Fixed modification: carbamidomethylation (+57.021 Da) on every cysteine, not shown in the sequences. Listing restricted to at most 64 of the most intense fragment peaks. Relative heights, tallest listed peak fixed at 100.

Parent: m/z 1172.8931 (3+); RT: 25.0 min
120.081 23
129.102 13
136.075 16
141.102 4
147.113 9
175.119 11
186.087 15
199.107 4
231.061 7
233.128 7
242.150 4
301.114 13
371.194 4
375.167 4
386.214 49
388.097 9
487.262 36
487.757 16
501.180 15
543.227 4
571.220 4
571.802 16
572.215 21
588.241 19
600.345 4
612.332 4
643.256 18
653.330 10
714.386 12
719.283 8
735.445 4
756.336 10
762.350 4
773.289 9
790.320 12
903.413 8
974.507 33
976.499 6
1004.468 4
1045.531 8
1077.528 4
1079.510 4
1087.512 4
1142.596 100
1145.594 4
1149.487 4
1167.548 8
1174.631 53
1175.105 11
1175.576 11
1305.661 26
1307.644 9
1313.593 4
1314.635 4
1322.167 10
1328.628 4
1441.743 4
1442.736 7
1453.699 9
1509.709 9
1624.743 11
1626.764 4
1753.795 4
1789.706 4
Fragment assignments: immonium F (120.08), immonium Y (136.08), y1 (175.12), b2 (186.09), int(PT) (199.11), int(LQ) (242.15), b3 (301.11), int(PTTA) (371.19), int(PYN) (375.17), y3 (386.21), y4 (487.26), y8(2+) (487.76), b6-17 (571.22), y10(2+) (571.80), b6 (588.24), y5 (600.35), int(PTTALQ) (612.33), y11(2+) (653.33), y6 (714.39), b7 (719.28), b8-17 (773.29), b8 (790.32), b9 (903.41), y8 (974.51), y9 (1045.53), y10 (1142.60), y21(2+) (1175.58), y11 (1305.66), y23(2+) (1307.64)
Peptide call: NADMGVMALTYDPTTALQNGFYPAPYNITPNR
Confidence: near certain, 99%
PTMs: none | Calculated mass: 3515.6490 Da | Error: +2.4 ppm | Share of listed intensity explained: 62% | Protein match: RNA-binding motif, single-stranded-interacting protein 2 (RBMS2, Q15434) | Residues: 241-272 | Species: Homo sapiens | Measured neutral mass: 3515.657 Da | Stretches of unproven order: N1-A2, M4-V6, T10-Y11, D12-F21, P25-Y26, P30-N31

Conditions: The sample under study is from Homo sapiens. Digestion was done with trypsin. Fragmentation by HCD.